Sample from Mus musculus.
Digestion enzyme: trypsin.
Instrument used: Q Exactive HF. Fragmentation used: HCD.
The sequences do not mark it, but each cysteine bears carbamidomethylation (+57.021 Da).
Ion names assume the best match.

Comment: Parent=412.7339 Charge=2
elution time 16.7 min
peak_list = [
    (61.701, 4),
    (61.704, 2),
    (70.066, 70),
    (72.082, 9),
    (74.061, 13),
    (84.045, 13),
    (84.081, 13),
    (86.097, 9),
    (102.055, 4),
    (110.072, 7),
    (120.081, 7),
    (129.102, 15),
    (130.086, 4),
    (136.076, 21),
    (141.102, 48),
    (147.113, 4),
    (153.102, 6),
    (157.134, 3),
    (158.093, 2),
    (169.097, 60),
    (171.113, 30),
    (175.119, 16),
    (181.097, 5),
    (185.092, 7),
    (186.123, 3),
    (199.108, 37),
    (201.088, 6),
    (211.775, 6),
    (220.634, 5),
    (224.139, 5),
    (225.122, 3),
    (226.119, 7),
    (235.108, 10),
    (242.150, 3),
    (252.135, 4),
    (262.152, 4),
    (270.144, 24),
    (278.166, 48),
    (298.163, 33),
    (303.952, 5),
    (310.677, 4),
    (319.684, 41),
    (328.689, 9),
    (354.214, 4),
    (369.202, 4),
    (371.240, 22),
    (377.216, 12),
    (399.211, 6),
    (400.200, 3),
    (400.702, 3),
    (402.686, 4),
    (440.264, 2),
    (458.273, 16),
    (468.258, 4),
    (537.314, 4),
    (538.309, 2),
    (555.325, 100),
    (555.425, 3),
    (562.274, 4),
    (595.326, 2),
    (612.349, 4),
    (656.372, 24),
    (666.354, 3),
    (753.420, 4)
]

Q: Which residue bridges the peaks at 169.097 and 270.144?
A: A gap of 101.047 fits threonine (T), residue mass 101.048.

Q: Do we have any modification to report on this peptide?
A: No modifications to list.

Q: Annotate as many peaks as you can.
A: [(555.325, "y5+"), (70.066, "imm P"), (169.097, "b2+"), (278.166, "y5++"), (141.102, "a2+"), (319.684, "y6-H2O++"), (199.108, "int PT"), (171.113, "int PT-CO"), (656.372, "y6+"), (270.144, "b3+"), (371.240, "y3+"), (458.273, "y4+"), (175.119, "y1+"), (74.061, "imm T"), (377.216, "y7++"), (328.689, "y6++"), (72.082, "imm V"), (185.092, "int PS"), (181.097, "int PT-H2O"), (220.634, "y4-H2O++"), (252.135, "b3-H2O+"), (753.420, "y7+"), (354.214, "y3-NH3+"), (537.314, "y5-H2O+"), (242.150, "a3+"), (158.093, "y1-NH3+"), (440.264, "y4-H2O+")]

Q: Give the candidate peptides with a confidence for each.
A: APTPSPVR
Chance of being right: 0.99

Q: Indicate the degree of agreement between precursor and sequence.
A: Compared with the calculated m/z (412.7349), the error amounts to -2.4 ppm.